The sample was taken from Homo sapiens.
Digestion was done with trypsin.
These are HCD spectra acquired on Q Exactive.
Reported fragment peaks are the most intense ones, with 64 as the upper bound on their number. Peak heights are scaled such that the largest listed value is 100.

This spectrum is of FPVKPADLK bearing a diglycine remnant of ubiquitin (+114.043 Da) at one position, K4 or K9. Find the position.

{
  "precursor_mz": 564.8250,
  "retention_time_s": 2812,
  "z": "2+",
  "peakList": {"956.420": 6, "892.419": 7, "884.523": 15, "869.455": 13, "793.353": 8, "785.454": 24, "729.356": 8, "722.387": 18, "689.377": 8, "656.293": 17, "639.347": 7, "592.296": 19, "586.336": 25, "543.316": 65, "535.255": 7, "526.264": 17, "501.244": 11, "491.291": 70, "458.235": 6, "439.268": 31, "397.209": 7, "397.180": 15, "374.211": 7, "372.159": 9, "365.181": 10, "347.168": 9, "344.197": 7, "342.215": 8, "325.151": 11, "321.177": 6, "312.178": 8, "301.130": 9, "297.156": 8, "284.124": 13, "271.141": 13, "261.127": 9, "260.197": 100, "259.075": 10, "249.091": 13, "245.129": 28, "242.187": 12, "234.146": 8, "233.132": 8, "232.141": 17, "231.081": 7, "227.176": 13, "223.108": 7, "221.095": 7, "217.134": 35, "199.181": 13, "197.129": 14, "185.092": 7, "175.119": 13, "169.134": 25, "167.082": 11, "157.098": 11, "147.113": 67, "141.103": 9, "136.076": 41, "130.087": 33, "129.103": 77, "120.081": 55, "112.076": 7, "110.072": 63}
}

Localization to K4 is in line with y1+ at 147.113, y2+ at 260.197 and y5+ at 543.316; localization to K9 is not. The modification is placed on K4, which gives FPVK(gg)PADLK.

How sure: 0.99
Matched peaks: y1+ +K 147.113, y2+ +L 260.197, y5+ +PAD 543.316, y6+ +K(gg) 785.454, y7+ +V 884.523, y8++ +P 491.291, b2+ +FP 245.129, b3+ +V 344.197, b4+ +K(gg) 586.336, b7+ +PAD 869.455, y1-H2O+ 129.103, y1-NH3+ 130.087, y2-H2O+ 242.187, a2+ 217.134, PV-CO internal 169.134, PV internal 197.129, PAD internal 284.124, VK(gg) internal 342.215, PADL internal 397.209, PVK(gg) internal 439.268, K(gg)PAD internal 526.264, PVK(gg)PAD internal 722.387, F immonium 120.081